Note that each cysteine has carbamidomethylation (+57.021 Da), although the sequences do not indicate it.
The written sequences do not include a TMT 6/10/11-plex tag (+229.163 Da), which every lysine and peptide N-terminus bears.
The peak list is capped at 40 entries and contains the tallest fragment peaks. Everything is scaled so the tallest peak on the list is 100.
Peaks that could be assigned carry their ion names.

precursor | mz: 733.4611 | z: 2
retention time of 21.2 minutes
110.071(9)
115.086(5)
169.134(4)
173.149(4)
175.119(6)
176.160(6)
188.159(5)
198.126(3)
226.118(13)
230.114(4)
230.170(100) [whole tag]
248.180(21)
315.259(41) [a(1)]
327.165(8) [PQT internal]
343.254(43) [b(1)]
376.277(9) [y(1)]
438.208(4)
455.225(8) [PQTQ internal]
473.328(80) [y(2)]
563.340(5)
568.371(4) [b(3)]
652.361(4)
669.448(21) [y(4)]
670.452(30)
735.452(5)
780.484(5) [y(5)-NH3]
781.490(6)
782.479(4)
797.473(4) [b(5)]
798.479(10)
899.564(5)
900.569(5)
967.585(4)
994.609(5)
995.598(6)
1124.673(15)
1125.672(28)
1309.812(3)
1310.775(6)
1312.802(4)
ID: IPQTQPVPK
Est. probability: 0.98
Molecular formula: C62[13C]8H118N14[15N]2O17
Calculated monoisotopic mass: 1464.9070 Da
Cleavages seen: 5 of 8
From protein: Target of Nesh-SH3 (ABI3BP, Q7Z7G0)
Location: 545-553
Neutral mass: 1464.908 Da
Order taken from the database: P2-Q3, T4-Q5, P6-V7

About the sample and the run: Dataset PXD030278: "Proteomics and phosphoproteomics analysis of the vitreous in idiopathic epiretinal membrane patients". Sampled organism(s): Homo sapiens. Experimental condition: material: vitreous humor. The sample was digested using trypsin. Tandem mass spectra were obtained on Orbitrap Exploris 480 by means of HCD fragmentation.